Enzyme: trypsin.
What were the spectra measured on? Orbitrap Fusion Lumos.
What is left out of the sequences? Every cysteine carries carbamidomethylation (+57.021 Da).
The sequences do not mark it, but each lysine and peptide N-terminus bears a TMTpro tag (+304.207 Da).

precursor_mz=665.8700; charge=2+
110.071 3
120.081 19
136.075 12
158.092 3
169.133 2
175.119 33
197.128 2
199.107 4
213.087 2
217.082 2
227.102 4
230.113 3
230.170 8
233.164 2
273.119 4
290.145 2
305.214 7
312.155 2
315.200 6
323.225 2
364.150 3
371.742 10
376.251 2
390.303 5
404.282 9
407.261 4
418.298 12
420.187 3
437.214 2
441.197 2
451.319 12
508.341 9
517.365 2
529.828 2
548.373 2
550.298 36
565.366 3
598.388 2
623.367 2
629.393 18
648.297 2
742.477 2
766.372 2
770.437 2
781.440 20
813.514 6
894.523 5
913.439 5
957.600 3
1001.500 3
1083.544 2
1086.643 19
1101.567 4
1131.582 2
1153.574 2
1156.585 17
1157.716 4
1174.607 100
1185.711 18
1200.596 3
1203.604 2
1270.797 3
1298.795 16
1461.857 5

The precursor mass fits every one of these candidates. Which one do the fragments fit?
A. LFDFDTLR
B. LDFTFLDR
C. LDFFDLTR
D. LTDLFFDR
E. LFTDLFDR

Candidate E.

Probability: 99%
What each peak is: 175.119 is y1+, 290.145 is y2+, 437.214 is y3+, 550.298 is y4+, 766.372 is y6+, 913.439 is y7+, 418.298 is b1+, 565.366 is b2+, 781.440 is b4+, 894.523 is b5+, 158.092 is y1-NH3+, 273.119 is y2-NH3+, 420.187 is y3-NH3+, 648.297 is y5-NH3+, 390.303 is a1+, 364.150 is internal-FTD, 120.081 is F immonium, 305.214 is cleaved tag